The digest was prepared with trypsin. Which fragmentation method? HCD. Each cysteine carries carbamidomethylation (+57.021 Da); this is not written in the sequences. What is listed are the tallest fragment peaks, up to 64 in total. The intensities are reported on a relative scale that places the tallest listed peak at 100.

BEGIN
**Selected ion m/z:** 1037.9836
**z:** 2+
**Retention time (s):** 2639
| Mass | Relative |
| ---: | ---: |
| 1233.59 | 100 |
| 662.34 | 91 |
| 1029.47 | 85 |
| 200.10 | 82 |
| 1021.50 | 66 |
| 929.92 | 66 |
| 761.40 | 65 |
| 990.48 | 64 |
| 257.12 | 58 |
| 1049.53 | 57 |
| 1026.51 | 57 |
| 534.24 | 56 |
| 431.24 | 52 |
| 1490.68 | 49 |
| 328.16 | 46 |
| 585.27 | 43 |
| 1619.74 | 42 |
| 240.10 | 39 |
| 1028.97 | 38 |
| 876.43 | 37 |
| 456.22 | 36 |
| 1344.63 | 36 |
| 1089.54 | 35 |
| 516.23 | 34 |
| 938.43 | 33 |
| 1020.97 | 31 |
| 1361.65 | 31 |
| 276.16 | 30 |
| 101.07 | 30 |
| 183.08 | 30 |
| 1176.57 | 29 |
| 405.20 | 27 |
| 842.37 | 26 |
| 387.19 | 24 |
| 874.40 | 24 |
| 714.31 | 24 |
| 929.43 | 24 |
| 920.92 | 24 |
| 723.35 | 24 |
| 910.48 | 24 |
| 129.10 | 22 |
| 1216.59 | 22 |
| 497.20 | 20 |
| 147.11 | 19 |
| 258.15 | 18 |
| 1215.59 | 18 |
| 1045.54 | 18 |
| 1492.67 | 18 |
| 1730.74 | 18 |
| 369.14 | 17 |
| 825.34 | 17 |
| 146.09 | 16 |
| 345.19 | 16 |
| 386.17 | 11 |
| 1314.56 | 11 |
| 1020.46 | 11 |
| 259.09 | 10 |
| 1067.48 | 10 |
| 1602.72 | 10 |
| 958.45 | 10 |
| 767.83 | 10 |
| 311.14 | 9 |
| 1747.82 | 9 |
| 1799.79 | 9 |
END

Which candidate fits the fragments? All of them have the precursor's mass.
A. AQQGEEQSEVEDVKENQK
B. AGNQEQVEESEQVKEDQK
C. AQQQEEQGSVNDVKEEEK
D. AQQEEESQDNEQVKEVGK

C
b and y ions matched: 6 for A, 1 for B, 25 for C and 6 for D.

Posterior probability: 99%
Matched peaks:
| m/z | ion |
|---|---|
| 101.07 | Q immonium |
| 129.10 | y1-H2O |
| 147.11 | y1 |
| 183.08 | b2-NH3 |
| 200.10 | b2 |
| 257.12 | int(QQ) |
| 258.15 | y2-H2O |
| 259.09 | int(EE) |
| 276.16 | y2 |
| 311.14 | b3-NH3 |
| 328.16 | b3 |
| 386.17 | int(QQE) |
| 387.19 | y3-H2O |
| 405.20 | y3 |
| 456.22 | b4 |
| 516.23 | y4-H2O |
| 534.24 | y4 |
| 585.27 | b5 |
| 662.34 | y5 |
| 714.31 | b6 |
| 761.40 | y6 |
| 825.34 | b7-NH3 |
| 842.37 | b7 |
| 874.40 | y15++ |
| 876.43 | y7 |
| 929.43 | y16-H2O++ |
| 929.92 | y16-NH3++ |
| 938.43 | y16++ |
| 990.48 | y8 |
| 1028.97 | p-H2O++ |
| 1029.47 | p-NH3++ |
| 1067.48 | b10-H2O |
| 1089.54 | y9 |
| 1176.57 | y10 |
| 1215.59 | y11-H2O |
| 1216.59 | y11-H2O 13C |
| 1233.59 | y11 |
| 1314.56 | b12 |
| 1344.63 | y12-NH3 |
| 1361.65 | y12 |
| 1490.68 | y13 |
| 1602.72 | y14-NH3 |
| 1619.74 | y14 |
| 1747.82 | y15 |
| 1799.79 | b16 |